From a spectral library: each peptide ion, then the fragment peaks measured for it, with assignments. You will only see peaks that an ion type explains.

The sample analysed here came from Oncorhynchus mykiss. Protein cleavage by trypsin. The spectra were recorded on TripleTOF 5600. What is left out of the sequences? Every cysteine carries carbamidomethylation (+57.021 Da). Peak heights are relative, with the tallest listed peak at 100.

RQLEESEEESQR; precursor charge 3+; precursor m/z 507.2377
257.177  6 = a2
285.164  23 = b2
303.177  10 = y2
370.262  16 = a3
373.186  10 = y3-17
390.211  51 = y3
398.249  25 = b3
499.297  13 = a4
501.250  18 = y4-18
519.252  66 = y4
527.295  68 = b4
628.340  33 = a5
648.292  100 = y5
656.336  98 = b5
715.369  11 = a6
725.356  28 = b6-18
743.367  39 = b6
759.326  16 = y6-18
777.333  25 = y6
846.364  8 = y7-18
864.374  24 = y7
872.400  53 = b7
993.425  8 = y8
1001.446  15 = b8
Confidence: 99%

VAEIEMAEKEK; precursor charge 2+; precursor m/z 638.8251
225.123  10 = int. EI-18
243.132  10 = int. EI
258.140  29 = y2-18
300.152  65 = b3
404.244  20 = y3
589.287  20 = y10^2
604.334  60 = y5
629.823  35 = precursor-18^2
735.376  45 = y6
846.400  30 = y7-18
864.404  100 = y7
977.507  94 = y8
1106.543  60 = y9
1177.566  35 = y10
Confidence: 99%

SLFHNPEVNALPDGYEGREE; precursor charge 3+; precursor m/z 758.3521
213.085  11 = int. PD
252.107  11 = int. HN
440.212  9 = int. NPEV
485.252  14 = b4
490.232  25 = y4
519.747  12 = b9^2
555.262  19 = b10^2
562.215  11 = int. PDGYE
599.298  57 = b5
782.324  7 = y6
807.362  8 = b7-18
825.385  48 = b7
839.352  100 = y7
906.445  12 = b8-18
924.463  44 = b8
954.382  50 = y8
1038.499  31 = b9
1051.430  38 = y9
1093.520  7 = y19^2
1109.541  79 = b10
1222.612  39 = b11
Confidence: 99%

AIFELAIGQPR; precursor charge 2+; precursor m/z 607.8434
272.168  27 = y2
314.166  22 = int. ELA
383.200  17 = y3-17
396.219  22 = int. IGQP
457.245  33 = y4
461.228  22 = b4
570.331  38 = y5
641.369  100 = y6
645.362  40 = b6
754.460  33 = y7
883.485  28 = y8
Confidence: 90%

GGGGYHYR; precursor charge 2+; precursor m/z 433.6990
319.653  4 = y4^2
338.182  23 = y2
376.677  16 = y6^2
405.186  11 = y7^2
458.217  4 = y3-17
475.237  34 = y3
529.210  5 = b6
638.303  18 = y4
678.310  2 = y5-17
692.279  3 = b7
695.330  17 = y5
752.344  21 = y6
809.371  1 = y7
866.390  100 = precursor
Confidence: 99%